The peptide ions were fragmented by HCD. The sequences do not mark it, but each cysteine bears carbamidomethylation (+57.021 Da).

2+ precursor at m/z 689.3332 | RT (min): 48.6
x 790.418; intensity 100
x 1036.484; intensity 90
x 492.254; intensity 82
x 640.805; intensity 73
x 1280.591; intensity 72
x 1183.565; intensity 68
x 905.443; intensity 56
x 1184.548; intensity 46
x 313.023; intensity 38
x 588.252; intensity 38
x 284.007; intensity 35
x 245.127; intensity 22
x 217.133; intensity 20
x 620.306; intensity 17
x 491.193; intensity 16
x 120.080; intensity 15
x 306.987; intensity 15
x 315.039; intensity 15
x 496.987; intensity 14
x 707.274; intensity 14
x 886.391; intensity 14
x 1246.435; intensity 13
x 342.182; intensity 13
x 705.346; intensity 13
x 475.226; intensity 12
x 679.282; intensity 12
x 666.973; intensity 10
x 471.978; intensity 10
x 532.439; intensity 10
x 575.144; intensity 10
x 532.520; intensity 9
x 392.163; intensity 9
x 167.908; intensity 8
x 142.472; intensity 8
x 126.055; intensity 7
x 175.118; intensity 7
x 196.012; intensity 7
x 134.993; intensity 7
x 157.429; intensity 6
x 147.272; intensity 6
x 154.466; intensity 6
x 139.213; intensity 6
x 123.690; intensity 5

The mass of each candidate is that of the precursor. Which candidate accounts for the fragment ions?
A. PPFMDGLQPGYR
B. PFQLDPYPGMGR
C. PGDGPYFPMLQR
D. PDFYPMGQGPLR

Pick A, PPFMDGLQPGYR.

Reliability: 99%
Fragment annotation: y7 at 790.418 | y9 at 1036.484 | y4 at 492.254 | y11 2+ at 640.805 | y11 at 1280.591 | y8 at 905.443 | b5 at 588.252 | internal-PF at 245.127 | internal-PF-CO at 217.133 | y5 at 620.306 | internal-PFMD at 491.193 | imm(F) at 120.080 | b3 at 342.182 | y4-NH3 at 475.226 | y1 at 175.118